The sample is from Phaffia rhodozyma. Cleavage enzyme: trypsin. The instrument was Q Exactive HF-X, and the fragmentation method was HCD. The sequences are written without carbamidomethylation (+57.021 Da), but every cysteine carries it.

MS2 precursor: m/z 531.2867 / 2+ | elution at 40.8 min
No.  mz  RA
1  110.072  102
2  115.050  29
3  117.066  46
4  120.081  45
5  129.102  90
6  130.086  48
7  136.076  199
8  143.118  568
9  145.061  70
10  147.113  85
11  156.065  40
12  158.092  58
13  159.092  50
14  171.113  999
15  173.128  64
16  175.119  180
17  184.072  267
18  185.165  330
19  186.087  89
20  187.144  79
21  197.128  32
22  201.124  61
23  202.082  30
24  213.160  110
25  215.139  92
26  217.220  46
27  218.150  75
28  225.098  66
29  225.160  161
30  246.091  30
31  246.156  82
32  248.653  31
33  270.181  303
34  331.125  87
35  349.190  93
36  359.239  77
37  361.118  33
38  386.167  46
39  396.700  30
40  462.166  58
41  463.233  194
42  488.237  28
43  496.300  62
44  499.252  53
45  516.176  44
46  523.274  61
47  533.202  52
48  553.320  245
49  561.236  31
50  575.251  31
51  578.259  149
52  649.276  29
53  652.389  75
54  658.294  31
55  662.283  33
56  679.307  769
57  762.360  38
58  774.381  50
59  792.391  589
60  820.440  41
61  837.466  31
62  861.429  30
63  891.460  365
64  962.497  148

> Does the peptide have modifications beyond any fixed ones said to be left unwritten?
No modification to report.

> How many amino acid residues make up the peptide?
10 amino acid residues.

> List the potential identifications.
  VAVITDNMAK (0.99)

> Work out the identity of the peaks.
171.113 -> b2+, 679.307 -> y6+, 792.391 -> y7+, 143.118 -> a2+, 891.460 -> y8+, 185.165 -> internal VI-CO, 270.181 -> b3+, 463.233 -> y4+, 578.259 -> y5+, 962.497 -> y9+, 213.160 -> internal VI, 349.190 -> y3+, 215.139 -> internal IT, 129.102 -> y1-H2O+, 331.125 -> internal TDN, 147.113 -> y1+, 187.144 -> internal IT-CO, 218.150 -> y2+, 201.124 -> y2-NH3+, 462.166 -> internal TDNM, 774.381 -> y7-H2O+, 130.086 -> y1-NH3+, 361.118 -> internal DNM, 662.283 -> y6-NH3+, 197.128 -> internal IT-H2O, 561.236 -> y5-NH3+, 246.091 -> internal NM, 396.700 -> y7++

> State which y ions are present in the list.
y1, y2, y3, y4, y5, y6, y7, y8 and y9.